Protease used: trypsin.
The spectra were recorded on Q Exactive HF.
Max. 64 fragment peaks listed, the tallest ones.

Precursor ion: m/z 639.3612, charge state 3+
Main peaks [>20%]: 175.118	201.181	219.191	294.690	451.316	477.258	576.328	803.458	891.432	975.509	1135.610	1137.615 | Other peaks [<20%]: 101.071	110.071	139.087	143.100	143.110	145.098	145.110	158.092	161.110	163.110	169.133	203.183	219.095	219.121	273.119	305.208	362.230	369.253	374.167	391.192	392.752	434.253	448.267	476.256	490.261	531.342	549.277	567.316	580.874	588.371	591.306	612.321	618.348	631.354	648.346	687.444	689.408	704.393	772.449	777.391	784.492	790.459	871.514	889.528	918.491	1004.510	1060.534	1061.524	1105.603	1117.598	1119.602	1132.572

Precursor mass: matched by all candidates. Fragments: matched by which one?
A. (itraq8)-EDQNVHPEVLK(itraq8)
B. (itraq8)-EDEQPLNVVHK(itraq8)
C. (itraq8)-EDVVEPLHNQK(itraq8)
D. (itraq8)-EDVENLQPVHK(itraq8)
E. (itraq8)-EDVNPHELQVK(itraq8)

Result: D, (itraq8)-EDVENLQPVHK(itraq8). How many b and y ions match? 3 for A, 6 for B, 5 for C, 13 for D and 4 for E.

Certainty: near certain, 99%
Explained peaks:
* 451.32 = y(1)+ +K(itraq8)
* 588.37 = y(2)+ +H
* 294.69 = y(2)++
* 687.44 = y(3)+ +V
* 784.49 = y(4)+ +P
* 392.75 = y(4)++
* 434.25 = b(1)+ +(itraq8)-E
* 549.28 = b(2)+ +D
* 648.35 = b(3)+ +V
* 777.39 = b(4)+ +E
* 891.43 = b(5)+ +N
* 1004.51 = b(6)+ +L
* 1132.57 = b(7)+ +Q
* 448.27 = y(5)-NH3++
* 101.07 = immonium Q
* 110.07 = immonium H
* 305.21 = whole tag